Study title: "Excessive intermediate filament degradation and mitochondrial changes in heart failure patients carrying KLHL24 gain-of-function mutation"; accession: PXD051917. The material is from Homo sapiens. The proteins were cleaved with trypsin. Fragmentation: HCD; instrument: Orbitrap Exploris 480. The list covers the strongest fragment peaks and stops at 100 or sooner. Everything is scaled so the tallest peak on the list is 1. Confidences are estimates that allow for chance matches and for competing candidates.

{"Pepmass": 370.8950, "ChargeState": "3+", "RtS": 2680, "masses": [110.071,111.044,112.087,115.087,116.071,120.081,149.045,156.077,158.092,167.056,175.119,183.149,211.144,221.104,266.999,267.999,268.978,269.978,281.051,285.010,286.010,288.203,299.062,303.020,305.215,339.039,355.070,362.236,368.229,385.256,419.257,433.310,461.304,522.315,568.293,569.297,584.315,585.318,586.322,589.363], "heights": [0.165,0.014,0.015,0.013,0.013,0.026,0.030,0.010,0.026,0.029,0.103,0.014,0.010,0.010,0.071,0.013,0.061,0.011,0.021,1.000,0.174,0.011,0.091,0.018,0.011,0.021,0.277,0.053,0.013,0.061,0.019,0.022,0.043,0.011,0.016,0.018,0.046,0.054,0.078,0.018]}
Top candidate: [+304.2071]-GVQHPLR (confidence 99%)
Modifications: a TMTpro tag on the N-terminus
Elemental formula: C43[13C]7H84N14[15N]2O12
Calculated monoisotopic mass: 1109.6630 Da
Precursor mass error: +0.1 ppm
Order not shown by the fragments: none
Assignments:
m/z 110.071: imm. H
m/z 112.087: imm. R-NH3
m/z 158.092: y1-NH3
m/z 175.119: y1
m/z 288.203: y2
m/z 305.215: cleaved tag
m/z 362.236: b1
m/z 368.229: y3-NH3
m/z 385.256: y3
m/z 433.310: a2
m/z 461.304: b2
m/z 522.315: y4
m/z 589.363: b3